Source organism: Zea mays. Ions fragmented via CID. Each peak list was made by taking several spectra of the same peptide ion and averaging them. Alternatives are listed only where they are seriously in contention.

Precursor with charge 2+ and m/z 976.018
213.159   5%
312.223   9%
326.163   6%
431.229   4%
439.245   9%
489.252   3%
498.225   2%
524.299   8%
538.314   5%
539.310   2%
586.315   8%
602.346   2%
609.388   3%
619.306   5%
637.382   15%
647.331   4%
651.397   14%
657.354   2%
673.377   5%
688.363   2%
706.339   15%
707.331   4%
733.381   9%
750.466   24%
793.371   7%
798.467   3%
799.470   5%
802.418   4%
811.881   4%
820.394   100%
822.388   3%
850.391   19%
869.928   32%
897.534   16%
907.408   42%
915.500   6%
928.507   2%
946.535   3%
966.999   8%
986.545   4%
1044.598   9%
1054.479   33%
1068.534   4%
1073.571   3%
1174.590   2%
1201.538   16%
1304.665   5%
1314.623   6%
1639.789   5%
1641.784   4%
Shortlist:
#1 LVVPDLLFFGGSSTSAGAGR 0.99
Mods: none
Order not shown by the fragments: L1-V2, P4-D5, T14-S15, A16-R20
What each peak is:
b2 213.16
b3 312.22
internal-PDL 326.16
y5 431.23
internal-PDLL 439.25
b5 524.30
internal-PDLLF 586.32
a6 609.39
y7 619.31
b6 637.38
y8 706.34
y8+i 707.33
internal-PDLLFF 733.38
b7 750.47
y9 793.37
y17-NH3^2 811.88
y17^2 820.39
y10 850.39
y18^2 869.93
b8 897.53
y11 907.41
prec-H2O^2 967.00
b9 1044.60
y12 1054.48
y13 1201.54
y14 1314.62
y17 1639.79